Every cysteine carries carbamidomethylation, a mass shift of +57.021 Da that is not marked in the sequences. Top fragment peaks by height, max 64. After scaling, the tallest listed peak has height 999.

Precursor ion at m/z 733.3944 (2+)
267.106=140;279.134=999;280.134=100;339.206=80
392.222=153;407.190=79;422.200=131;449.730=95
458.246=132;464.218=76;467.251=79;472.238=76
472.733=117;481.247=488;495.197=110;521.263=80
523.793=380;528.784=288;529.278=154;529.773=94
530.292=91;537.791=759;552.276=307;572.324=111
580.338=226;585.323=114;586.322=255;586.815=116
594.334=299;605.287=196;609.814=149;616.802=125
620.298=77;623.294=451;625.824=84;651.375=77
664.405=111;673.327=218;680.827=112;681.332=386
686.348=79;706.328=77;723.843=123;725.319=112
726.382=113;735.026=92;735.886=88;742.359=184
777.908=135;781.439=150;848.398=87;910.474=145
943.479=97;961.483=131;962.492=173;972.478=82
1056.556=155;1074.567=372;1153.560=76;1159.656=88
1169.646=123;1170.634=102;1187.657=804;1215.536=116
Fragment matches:
- 279.134: y2
- 392.222: y3
- 267.106: b2
- 495.197: b4
- 623.294: b5
- 848.398: b7
- 961.483: b8
- 481.247: b8++
- 1074.567: b9
- 537.791: b9++
- 1187.657: b10
- 594.334: b10++
- 605.287: b5-H2O
- 943.479: b8-H2O
- 472.238: b8-H2O++
- 472.733: b8-NH3++
- 1056.556: b9-H2O
- 528.784: b9-H2O++
- 529.278: b9-NH3++
- 1169.646: b10-H2O
- 1170.634: b10-NH3
- 585.323: b10-H2O++
- 1159.656: a10
- 339.206: internal PQL
Peptide candidates: {"EHNNKPQLIIPY": 0.99}
PTMs: none; Cleavages seen: 7 of 11; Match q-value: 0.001; Observed mass: 1464.774 Da; Residues whose order the peaks leave open: E1-H2, P6-Q7, P11-Y12

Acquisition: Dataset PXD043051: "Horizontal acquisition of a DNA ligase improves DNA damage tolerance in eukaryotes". The sample was sourced from Adineta vaga. Conditions of this sample: material: whole animal soluble protein extract. Protease for the digest: trypsin. The experiment used timsTOF Pro as its mass spectrometer.